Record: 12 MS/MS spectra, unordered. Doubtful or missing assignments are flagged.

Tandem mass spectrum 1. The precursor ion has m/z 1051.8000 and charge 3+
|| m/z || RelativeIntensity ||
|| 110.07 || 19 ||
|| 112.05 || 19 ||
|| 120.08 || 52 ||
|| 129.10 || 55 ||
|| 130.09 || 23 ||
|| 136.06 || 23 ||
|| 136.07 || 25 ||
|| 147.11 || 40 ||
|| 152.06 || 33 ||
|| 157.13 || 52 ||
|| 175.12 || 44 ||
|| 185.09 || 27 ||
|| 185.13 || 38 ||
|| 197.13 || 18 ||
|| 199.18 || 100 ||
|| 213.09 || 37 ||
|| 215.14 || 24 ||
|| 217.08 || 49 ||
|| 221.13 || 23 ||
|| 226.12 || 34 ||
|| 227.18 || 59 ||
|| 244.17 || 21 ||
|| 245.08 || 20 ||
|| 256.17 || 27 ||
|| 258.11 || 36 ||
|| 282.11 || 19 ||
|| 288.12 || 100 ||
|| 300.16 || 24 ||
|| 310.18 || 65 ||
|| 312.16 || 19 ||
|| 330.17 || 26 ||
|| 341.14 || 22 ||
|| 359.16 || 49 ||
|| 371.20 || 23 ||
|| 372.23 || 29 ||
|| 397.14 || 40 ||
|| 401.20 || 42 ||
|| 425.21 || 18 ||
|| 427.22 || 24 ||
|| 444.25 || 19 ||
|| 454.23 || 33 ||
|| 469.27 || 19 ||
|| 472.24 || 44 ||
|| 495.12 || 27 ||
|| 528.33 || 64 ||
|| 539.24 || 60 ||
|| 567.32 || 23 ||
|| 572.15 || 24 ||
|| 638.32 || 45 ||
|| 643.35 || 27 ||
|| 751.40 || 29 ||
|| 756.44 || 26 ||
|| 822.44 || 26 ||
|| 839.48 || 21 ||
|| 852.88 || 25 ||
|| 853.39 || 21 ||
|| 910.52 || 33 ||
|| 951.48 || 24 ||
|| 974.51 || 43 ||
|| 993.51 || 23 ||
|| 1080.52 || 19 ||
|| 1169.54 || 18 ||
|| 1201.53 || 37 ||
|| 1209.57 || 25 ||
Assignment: LLTDAAPSDDEDEGDLT(+79.97)QNVAM(+15.99)IDRPQK
Confidence: 0.50
Runners-up: LLT(+79.97)DAAPSDDEDEGDLTQNVAM(+15.99)IDRPQK, 0.25; LLTDAAPS(+79.97)DDEDEGDLTQNVAM(+15.99)IDRPQK, 0.15
Too few site-determining ions to place the modification firmly.
Ion assignments for the first candidate:
a2	199.18
internal-TDA	288.12
y4	528.33
b2	227.18
y1-18	129.10
internal-TDAA	359.16
y8	974.51
internal-LTDA	401.20
y1	147.11
internal-DAA	258.11
y3	372.23
b8-18	751.40
y5	643.35
internal-LTD	330.17
y6	756.44
y1-17	130.09
y7-64	839.48
internal-LTD-18	312.16

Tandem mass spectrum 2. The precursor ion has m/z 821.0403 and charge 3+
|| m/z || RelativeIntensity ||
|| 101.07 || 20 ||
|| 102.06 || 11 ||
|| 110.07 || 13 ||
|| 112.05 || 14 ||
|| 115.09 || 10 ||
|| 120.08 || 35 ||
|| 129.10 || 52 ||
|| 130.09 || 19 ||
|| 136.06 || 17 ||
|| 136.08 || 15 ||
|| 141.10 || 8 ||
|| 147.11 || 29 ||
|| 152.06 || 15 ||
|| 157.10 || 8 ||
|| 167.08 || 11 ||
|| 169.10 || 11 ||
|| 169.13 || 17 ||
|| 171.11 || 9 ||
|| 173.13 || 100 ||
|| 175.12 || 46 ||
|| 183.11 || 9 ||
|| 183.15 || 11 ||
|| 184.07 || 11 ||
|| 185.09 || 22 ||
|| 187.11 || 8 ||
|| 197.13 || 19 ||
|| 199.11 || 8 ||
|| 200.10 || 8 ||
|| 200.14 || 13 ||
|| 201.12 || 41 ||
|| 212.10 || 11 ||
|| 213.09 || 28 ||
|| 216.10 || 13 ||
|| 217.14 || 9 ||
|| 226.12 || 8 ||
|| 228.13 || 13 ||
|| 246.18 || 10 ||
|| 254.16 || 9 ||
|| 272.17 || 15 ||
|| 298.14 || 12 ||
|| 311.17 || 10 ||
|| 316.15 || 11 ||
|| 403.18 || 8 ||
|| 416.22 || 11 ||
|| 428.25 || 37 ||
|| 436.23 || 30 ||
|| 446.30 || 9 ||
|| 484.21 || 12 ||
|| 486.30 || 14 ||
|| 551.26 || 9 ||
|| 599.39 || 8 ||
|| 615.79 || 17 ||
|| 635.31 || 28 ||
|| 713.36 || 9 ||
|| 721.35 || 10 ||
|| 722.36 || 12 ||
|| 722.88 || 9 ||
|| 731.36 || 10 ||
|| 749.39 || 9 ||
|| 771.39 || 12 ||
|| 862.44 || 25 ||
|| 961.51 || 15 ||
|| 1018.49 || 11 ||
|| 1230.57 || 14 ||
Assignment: TVDSLSTNITTPDLS(+79.97)DC(+57.02)DSLVK
Confidence: 0.90
Runners-up: none found
Modifications: phosphorylation on S15 and carbamidomethylation on C17
Error: +0.5 ppm
Bonds covered: 7 of 21
Ion assignments:
a2	173.13
y1-18	129.10
b2	201.12
y1	147.11
y1-17	130.09
y11-98^2	615.79
y11-98	1230.57
b3-18	298.14
b3	316.15
y9-98	1018.49
internal-LSTN	416.22
y6	721.35
y2	246.18
b2-18	183.11
y4	446.30
b4	403.18

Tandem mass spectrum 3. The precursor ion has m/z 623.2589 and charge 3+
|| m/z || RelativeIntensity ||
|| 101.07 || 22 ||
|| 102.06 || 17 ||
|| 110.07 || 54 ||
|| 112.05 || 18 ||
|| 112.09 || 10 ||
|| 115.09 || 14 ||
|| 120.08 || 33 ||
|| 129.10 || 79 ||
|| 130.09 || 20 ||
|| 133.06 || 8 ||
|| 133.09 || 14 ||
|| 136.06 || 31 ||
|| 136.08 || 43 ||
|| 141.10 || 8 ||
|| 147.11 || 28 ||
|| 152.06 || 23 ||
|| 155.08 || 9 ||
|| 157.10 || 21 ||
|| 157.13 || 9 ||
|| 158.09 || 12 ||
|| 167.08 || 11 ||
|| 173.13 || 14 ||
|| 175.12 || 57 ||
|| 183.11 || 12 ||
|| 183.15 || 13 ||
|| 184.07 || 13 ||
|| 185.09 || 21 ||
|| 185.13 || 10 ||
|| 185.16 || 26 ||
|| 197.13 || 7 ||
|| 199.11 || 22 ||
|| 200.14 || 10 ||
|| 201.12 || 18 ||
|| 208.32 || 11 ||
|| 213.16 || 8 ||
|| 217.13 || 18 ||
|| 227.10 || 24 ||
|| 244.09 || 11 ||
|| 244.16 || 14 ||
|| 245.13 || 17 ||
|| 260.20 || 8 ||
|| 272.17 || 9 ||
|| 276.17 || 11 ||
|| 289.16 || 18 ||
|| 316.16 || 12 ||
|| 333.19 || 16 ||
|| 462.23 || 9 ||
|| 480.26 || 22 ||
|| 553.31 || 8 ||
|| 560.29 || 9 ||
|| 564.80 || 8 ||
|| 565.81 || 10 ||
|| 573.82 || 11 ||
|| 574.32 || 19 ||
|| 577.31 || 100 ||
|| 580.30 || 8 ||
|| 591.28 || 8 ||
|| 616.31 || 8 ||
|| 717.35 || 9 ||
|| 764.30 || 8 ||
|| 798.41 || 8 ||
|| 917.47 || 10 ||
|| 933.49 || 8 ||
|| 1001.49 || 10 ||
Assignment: SSYHGS(+79.97)YSDQVPFASR
Confidence: 0.30
Runners-up: SSYHGSYS(+79.97)DQVPFASR, 0.25; SS(+79.97)YHGSYSDQVPFASR, 0.20; S(+79.97)SYHGSYSDQVPFASR, 0.10
Too few site-determining ions to place the modification firmly.
Ion assignments for the first candidate:
y5	577.31
y1	175.12
immonium H	110.07
immonium Y	136.08
immonium F	120.08
y4	480.26
immonium Q	101.07
y5^2	289.16
y2-17	245.13
y3	333.19
y3-17	316.16
y1-17	158.09
immonium R-17	112.09
y5-17	560.29
b7-98	764.30

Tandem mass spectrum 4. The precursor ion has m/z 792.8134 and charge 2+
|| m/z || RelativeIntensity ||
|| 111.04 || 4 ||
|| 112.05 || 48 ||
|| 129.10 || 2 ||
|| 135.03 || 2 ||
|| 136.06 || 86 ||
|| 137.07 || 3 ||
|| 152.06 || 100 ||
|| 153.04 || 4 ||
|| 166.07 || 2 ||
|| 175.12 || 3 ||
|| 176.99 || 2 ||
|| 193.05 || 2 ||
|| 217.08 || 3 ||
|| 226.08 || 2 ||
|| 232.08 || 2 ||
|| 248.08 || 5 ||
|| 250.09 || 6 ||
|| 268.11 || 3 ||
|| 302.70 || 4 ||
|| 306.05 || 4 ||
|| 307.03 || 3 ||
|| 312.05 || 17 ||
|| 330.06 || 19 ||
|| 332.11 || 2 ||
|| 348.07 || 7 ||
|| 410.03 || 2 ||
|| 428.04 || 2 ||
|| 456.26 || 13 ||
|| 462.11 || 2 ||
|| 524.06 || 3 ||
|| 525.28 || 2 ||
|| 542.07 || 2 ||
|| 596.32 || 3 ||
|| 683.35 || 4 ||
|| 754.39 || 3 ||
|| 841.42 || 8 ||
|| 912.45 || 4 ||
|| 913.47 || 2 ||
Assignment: TDDNEASASAS(+79.97)PPSR
Confidence: 0.85
Runners-up: none found
Modifications: phosphorylation on S11
Error: +1.4 ppm
Bonds covered: 4 of 14
Ion assignments:
y4	456.26
y9-98	841.42
y10-98	912.45
y7-98	683.35
y8-98	754.39
y1	175.12
y6-98	596.32
b2	217.08
b3	332.11
y5-98	525.28

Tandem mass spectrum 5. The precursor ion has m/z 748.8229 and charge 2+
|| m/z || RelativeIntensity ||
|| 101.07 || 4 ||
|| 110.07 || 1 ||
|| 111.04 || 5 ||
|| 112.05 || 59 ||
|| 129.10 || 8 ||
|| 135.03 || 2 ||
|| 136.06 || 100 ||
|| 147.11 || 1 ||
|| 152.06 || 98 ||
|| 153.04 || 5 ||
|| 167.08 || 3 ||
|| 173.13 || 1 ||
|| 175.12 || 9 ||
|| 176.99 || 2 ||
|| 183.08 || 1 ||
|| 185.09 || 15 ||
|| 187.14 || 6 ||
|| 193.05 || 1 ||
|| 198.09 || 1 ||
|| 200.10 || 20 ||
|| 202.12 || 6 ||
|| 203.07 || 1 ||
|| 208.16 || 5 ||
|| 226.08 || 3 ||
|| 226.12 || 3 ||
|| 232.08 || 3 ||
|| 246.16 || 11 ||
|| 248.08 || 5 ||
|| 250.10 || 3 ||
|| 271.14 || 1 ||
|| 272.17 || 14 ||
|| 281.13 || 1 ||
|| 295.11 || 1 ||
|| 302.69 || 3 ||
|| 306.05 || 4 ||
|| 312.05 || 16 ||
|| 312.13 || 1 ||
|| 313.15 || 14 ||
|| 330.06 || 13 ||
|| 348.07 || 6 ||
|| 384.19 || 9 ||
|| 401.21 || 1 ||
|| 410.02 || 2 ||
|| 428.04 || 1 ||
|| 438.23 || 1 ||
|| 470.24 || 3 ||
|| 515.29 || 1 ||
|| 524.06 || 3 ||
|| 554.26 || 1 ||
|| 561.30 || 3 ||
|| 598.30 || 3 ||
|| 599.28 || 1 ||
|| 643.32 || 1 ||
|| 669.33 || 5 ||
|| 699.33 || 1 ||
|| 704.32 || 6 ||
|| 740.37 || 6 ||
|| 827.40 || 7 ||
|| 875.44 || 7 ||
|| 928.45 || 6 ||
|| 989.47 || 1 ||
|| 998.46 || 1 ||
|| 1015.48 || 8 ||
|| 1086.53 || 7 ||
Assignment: (+42.01)-AAQASTSAAQS(+79.97)EPR
Confidence: 0.98
Runners-up: none found
Modifications: acetylation on the N-terminus and phosphorylation on S11
Error: +0.6 ppm
Bonds covered: 6 of 13
Ion assignments:
b2	185.09
y2	272.17
b3	313.15
y1	175.12
b4	384.19
y10-98	1015.48
y11-98	1086.53
y8-98	827.40
y7-98	740.37
y9-98	928.45
y6-98	669.33
immonium Q	101.07
y5-98	598.30
b2-18	167.08
y4-98	470.24
y3	401.21
internal-AQA	271.14
b11-98	998.46

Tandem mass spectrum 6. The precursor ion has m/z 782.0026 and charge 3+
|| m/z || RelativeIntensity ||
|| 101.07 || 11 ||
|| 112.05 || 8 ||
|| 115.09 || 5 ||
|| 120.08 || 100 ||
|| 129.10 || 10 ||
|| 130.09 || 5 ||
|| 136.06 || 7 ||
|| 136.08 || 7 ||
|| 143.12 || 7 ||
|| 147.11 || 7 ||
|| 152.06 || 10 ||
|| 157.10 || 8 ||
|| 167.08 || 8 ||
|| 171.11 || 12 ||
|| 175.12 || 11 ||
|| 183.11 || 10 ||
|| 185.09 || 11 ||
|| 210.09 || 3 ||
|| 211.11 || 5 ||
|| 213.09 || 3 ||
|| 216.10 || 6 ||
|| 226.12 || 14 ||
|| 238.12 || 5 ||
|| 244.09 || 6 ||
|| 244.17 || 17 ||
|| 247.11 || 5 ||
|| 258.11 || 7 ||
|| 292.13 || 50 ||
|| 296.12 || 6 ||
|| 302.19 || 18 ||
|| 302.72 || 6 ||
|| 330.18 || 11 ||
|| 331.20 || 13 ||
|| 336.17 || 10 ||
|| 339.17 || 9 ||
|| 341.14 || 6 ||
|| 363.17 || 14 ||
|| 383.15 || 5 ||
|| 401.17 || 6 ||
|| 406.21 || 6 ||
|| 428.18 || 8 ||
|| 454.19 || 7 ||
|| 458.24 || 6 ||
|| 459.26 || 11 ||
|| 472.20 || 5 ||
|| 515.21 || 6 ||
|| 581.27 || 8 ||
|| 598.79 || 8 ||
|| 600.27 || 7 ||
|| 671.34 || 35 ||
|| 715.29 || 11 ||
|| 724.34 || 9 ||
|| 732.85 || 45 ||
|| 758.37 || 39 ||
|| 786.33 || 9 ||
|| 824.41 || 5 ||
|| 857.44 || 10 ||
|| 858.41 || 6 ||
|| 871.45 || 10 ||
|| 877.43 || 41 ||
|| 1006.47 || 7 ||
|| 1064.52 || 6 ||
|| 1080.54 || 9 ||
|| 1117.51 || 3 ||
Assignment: SGFAPSESAQDASS(+79.97)ALSPDQSPK
Confidence: 0.40
Runners-up: SGFAPSESAQDAS(+79.97)SALSPDQSPK, 0.35; SGFAPSES(+79.97)AQDASSALSPDQSPK, 0.10; SGFAPS(+79.97)ESAQDASSALSPDQSPK, 0.05
Too few site-determining ions to place the modification firmly.
Ion assignments for the first candidate:
immonium F	120.08
b3	292.13
y7	758.37
y6	671.34
y2	244.17
b4	363.17
y3	331.20
y4	459.26
internal-PS	185.09
immonium Q	101.07
y1-18	129.10
y6^2	336.17
y8	871.45
internal-PS-18	167.08
internal-SPDQ	428.18
y3-18^2	157.10
internal-PSESAQ	600.27
y1	147.11
internal-QS	216.10
internal-QD	244.09
internal-PDQ	341.14
internal-PSESA	472.20
y1-17	130.09
internal-PD	213.09

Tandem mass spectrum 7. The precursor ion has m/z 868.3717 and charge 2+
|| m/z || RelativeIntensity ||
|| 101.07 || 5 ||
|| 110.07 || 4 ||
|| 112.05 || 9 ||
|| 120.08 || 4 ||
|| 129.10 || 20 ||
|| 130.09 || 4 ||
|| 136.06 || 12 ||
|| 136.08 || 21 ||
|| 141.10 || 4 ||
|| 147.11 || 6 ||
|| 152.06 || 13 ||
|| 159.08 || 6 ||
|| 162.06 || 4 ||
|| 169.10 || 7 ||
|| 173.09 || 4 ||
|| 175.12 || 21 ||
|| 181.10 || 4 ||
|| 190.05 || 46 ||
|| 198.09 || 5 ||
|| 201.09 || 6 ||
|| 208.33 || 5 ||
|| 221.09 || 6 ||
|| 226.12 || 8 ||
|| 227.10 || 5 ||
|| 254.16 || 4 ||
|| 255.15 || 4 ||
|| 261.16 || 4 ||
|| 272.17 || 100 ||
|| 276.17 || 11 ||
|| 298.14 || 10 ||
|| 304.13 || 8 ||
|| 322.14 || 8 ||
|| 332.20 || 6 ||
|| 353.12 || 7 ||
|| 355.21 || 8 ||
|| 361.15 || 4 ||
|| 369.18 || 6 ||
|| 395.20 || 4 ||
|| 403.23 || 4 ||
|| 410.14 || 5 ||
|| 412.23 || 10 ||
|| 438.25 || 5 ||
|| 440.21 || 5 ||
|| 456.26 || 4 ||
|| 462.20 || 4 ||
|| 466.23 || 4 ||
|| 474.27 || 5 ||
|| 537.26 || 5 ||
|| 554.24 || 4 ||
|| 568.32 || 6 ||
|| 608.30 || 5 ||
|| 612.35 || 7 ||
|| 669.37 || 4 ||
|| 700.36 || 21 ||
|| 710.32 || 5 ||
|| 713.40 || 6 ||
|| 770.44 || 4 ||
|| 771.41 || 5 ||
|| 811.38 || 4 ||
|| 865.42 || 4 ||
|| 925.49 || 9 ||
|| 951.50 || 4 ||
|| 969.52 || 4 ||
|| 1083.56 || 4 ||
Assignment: (+42.01)-M(+15.99)YGTGTGAQTGVTT(+79.97)PR
Confidence: 0.98
Runners-up: none found
Modifications: acetylation on the N-terminus, oxidation on M1 and phosphorylation on T14
Error: +0.2 ppm
Bonds covered: 7 of 15
Ion assignments:
y2	272.17
b1	190.05
y1	175.12
immonium Y	136.08
internal-YGT	322.14
y3-98	355.21
internal-YGT-18	304.13
b2	353.12
y6-98	612.35
y7-98	713.40
internal-GT	159.08
internal-YG	221.09
b3	410.14
y6	710.32
immonium Q	101.07
y7	811.38
y10-98	969.52
y2-18	254.16
y2-17	255.15
a1	162.06
y4-98	456.26

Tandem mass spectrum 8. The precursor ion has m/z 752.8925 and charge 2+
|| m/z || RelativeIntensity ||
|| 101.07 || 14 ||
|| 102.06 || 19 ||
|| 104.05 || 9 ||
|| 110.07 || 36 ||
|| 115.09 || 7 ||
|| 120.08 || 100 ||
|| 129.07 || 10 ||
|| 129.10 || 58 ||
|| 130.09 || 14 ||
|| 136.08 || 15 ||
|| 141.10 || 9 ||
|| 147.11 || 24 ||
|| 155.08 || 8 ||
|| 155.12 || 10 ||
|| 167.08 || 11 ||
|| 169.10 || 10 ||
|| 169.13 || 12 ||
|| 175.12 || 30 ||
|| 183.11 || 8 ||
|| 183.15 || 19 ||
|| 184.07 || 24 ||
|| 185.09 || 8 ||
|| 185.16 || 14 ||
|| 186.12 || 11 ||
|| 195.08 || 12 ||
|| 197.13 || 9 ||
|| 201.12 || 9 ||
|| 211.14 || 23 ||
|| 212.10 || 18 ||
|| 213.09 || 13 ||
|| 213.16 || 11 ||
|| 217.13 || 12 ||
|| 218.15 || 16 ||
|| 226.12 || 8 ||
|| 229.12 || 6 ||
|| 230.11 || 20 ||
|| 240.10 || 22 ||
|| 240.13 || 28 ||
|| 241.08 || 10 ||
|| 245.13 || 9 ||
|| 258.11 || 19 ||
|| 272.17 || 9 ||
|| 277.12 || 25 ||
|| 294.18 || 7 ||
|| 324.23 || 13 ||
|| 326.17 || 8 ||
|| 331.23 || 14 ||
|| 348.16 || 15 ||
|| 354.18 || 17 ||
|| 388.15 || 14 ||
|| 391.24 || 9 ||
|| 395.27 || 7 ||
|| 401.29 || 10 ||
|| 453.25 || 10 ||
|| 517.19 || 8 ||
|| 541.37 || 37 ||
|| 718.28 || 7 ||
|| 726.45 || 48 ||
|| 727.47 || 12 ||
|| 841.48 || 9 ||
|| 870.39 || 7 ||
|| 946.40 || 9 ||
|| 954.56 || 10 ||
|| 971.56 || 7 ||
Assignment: QEFEAMVEPLLAK
Confidence: 0.99
Runners-up: none found
Modifications: none
Error: +4.1 ppm
Bonds covered: 6 of 12
Ion assignments:
immonium F	120.08
y1-18	129.10
y5	541.37
y1	147.11
b2-18	240.10
a2	230.11
b2	258.11
immonium E	102.06
y2	218.15
internal-FEA	348.16
a1	101.07
y3	331.23
b3-17	388.15
y1-17	130.09
internal-PLL	324.23
b2-17	241.08
immonium M	104.05
b8-18	946.40
y2-17	201.12
internal-VEP	326.17
b4-17	517.19
internal-PLLA	395.27
b6-18	718.28
y9	971.56

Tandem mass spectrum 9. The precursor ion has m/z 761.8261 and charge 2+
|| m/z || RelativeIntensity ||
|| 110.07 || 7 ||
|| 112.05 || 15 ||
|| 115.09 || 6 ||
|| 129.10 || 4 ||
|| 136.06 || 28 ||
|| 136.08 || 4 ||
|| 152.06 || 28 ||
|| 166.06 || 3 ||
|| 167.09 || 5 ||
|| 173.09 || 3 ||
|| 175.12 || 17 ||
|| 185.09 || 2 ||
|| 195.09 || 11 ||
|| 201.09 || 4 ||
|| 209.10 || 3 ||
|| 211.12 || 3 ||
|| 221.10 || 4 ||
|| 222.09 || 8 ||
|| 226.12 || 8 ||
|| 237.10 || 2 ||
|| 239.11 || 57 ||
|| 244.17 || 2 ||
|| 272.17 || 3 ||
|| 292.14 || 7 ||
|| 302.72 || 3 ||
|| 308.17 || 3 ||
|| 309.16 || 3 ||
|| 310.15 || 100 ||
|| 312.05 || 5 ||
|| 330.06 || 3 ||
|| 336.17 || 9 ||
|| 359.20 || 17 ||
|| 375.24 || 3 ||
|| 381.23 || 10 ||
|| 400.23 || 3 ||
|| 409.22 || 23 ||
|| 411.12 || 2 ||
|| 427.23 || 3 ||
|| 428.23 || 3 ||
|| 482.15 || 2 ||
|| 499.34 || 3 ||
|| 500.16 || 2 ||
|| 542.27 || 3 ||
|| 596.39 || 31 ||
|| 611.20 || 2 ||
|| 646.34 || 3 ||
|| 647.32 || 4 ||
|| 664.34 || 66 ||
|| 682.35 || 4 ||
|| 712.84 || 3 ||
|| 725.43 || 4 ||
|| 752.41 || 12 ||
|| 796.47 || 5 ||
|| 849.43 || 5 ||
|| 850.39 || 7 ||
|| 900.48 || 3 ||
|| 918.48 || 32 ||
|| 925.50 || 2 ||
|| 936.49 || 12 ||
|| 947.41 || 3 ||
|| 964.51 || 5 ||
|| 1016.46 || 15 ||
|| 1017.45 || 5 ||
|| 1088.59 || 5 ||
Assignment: AES(+79.97)DDEAEPPKVR
Confidence: 0.90
Runners-up: none found
Modifications: phosphorylation on S3
Error: +1.8 ppm
Bonds covered: 6 of 12
Ion assignments:
y5	596.39
y1	175.12
y7	796.47
b2	201.09
y6	725.43
prec-98^2	712.84
y4	499.34
a2	173.09
b5-98	500.16

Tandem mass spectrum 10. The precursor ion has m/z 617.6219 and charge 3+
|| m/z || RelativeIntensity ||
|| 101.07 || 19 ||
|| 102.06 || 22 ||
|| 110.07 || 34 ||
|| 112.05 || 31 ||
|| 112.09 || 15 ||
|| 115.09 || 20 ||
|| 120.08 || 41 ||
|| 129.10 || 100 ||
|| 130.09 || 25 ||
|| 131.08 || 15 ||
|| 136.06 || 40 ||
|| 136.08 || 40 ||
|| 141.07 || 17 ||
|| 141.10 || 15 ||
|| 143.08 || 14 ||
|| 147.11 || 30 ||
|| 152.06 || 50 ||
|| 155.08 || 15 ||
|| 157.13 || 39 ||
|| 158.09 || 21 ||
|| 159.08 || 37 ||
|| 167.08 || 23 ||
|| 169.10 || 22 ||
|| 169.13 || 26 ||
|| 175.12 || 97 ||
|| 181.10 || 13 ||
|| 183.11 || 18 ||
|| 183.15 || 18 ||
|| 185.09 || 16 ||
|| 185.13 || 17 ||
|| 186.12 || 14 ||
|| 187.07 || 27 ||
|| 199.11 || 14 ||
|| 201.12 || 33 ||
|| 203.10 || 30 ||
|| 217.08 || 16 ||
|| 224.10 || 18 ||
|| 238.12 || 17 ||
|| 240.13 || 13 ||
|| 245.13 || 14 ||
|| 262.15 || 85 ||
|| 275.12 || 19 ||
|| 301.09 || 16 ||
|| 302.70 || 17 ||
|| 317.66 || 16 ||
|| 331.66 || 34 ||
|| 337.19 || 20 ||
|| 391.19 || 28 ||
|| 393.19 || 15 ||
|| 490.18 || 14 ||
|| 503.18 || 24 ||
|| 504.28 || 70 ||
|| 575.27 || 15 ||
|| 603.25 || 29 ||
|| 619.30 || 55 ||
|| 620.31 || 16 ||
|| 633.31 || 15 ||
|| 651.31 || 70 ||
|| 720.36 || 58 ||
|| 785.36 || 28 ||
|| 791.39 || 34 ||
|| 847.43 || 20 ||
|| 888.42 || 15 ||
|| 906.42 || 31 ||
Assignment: IPGS(+79.97)PALSAADATDLESR
Confidence: 0.95
Runners-up: none found
Modifications: phosphorylation on S4
Error: -1.1 ppm
Bonds covered: 9 of 17
Ion assignments:
y1	175.12
y2	262.15
y4	504.28
y6	720.36
y5	619.30
y7	791.39
y8	906.42
b6	603.25
y3	391.19
b8-18	785.36
immonium E	102.06
y1-17	158.09
b4-98	337.19
a2	183.15
immonium R-17	112.09
y8-18	888.42
y2-17	245.13

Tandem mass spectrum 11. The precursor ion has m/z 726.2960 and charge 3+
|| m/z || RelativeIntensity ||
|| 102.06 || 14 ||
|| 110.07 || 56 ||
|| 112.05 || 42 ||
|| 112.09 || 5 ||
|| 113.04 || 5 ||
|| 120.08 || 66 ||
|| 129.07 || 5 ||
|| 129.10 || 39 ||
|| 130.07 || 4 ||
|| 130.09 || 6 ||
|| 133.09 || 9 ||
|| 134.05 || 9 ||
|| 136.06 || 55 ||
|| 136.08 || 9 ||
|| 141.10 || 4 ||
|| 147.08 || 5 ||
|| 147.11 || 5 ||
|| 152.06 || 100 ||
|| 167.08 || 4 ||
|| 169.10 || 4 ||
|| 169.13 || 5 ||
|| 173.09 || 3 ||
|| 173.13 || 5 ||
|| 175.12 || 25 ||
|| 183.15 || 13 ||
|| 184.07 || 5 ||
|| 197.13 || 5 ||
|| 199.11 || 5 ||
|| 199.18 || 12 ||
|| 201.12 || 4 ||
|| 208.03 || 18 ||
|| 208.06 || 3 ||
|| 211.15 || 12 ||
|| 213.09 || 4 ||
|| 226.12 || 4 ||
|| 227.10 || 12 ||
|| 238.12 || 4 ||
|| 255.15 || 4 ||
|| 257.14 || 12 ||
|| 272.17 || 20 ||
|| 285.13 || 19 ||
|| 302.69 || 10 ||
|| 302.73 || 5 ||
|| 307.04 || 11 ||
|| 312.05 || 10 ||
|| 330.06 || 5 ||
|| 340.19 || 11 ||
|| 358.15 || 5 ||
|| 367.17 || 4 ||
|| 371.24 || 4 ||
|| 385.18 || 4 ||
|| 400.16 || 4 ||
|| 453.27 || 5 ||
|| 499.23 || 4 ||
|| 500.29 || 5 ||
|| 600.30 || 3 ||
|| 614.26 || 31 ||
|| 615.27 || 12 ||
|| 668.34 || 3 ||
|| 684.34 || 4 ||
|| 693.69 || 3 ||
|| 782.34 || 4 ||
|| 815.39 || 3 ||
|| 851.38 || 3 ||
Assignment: HFDVDPAS(+79.97)LS(+79.97)PESIHHTQ
Confidence: 0.45
Runners-up: HFDVDPASLS(+79.97)PES(+79.97)IHHTQ, 0.30; HFDVDPAS(+79.97)LSPES(+79.97)IHHTQ, 0.15
Too few site-determining ions to place the modification firmly.
Ion assignments for the first candidate:
immonium F	120.08
immonium H	110.07
b5	614.26
b2	285.13
immonium E	102.06
a2	257.14
y1-18	129.07
y1	147.08
y3	385.18
b3	400.16
y3-18	367.17
b7	782.34
b4	499.23
b8-98	851.38

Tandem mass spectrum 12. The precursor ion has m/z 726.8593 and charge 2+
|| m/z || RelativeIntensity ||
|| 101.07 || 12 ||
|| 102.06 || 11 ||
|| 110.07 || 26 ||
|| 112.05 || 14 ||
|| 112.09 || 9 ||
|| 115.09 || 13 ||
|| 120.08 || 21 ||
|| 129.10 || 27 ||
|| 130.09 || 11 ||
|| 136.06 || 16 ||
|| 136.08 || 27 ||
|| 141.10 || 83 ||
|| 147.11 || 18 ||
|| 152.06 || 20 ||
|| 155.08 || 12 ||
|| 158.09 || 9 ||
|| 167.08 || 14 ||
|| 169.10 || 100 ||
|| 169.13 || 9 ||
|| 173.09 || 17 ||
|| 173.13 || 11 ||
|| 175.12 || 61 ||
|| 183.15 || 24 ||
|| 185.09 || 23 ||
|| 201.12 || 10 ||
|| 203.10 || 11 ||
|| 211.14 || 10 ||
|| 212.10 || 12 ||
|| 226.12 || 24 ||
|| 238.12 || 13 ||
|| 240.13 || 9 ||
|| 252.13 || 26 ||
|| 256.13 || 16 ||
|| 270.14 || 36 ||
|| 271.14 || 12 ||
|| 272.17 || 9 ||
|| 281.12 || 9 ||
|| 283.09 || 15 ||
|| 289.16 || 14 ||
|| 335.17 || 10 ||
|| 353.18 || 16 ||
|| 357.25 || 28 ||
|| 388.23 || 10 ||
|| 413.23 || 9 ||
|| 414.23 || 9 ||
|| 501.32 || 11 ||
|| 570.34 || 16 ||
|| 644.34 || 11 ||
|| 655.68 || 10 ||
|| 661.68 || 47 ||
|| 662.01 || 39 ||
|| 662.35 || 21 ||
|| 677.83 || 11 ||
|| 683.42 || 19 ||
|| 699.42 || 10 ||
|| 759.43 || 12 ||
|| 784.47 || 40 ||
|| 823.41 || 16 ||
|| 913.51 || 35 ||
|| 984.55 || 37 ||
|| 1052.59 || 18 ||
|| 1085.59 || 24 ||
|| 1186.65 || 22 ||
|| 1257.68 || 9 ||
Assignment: PATTAETLS(+79.97)LVNR
Confidence: 0.98
Runners-up: none found
Modifications: phosphorylation on S9
Error: +1.3 ppm
Bonds covered: 6 of 12
Ion assignments:
b2	169.10
a2	141.10
y1	175.12
y7-98	784.47
y9-98	984.55
b3	270.14
y8-98	913.51
b3-18	252.13
y10-98	1085.59
internal-TT-18	185.09
y11-98	1186.65
y6-98	683.42
internal-AT	173.09
y5-98	570.34
b4-18	353.18
y2	289.16
internal-AT-18	155.08
y4	501.32
internal-TT	203.10
immonium E	102.06
y3	388.23
immonium R-17	112.09
y1-17	158.09
y12-98	1257.68

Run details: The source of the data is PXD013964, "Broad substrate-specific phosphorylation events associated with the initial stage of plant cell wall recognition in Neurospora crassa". Sampled organism(s): Neurospora crassa. Proteolysis: trypsin. The mass spectrometer was Q Exactive.